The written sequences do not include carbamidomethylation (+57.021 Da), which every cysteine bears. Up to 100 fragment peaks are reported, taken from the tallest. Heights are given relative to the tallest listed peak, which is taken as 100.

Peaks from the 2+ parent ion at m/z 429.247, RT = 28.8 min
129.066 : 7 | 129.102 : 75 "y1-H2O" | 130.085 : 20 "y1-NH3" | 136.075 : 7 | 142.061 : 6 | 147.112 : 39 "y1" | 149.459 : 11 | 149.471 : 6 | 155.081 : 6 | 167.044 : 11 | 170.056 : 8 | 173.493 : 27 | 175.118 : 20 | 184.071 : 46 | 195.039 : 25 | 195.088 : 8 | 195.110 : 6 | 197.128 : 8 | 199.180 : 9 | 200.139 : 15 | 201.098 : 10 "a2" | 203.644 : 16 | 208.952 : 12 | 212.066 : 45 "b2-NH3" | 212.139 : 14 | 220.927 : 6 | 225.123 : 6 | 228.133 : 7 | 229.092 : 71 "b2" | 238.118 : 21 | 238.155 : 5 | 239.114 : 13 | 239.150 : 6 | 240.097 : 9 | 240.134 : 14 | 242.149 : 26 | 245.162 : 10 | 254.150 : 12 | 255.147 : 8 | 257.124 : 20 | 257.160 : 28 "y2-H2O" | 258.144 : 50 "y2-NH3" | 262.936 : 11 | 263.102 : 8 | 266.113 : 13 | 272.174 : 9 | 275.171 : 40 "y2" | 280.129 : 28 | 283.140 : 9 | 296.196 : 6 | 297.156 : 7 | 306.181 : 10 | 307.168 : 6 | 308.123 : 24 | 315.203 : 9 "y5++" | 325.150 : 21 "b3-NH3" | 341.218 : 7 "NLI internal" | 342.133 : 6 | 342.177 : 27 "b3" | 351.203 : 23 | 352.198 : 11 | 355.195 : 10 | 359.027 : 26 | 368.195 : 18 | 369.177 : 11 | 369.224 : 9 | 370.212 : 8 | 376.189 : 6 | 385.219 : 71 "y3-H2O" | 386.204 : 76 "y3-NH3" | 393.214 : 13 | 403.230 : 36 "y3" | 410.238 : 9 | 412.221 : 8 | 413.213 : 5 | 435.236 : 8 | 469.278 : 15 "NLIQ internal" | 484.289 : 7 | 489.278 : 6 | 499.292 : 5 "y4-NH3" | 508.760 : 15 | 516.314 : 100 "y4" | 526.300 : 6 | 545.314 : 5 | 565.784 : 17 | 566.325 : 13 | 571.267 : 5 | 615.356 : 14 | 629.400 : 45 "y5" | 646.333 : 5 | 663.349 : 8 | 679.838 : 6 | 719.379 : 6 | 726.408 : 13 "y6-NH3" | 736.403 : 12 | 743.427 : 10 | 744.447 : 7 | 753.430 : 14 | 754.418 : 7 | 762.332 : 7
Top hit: NNLIQQK (99%)
Modified residues: none
Monoisotopic mass: 856.4767 Da
Cleavages seen: 5 of 6
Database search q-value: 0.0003
Precursor neutral mass: 856.479 Da

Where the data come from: Source species: Mus musculus. Cells lysed in 4% sodium deoxycholate, reduced with DTT, alkylated with iodoacetamide, trypsin digested overnight, SDC removed by TFA precipitation, desalted on Oasis HLB µElution plate; LC-MS/MS on Orbitrap Fusion Lumos. Digestion protease: trypsin. Run on Orbitrap Fusion Lumos, fragmented with HCD.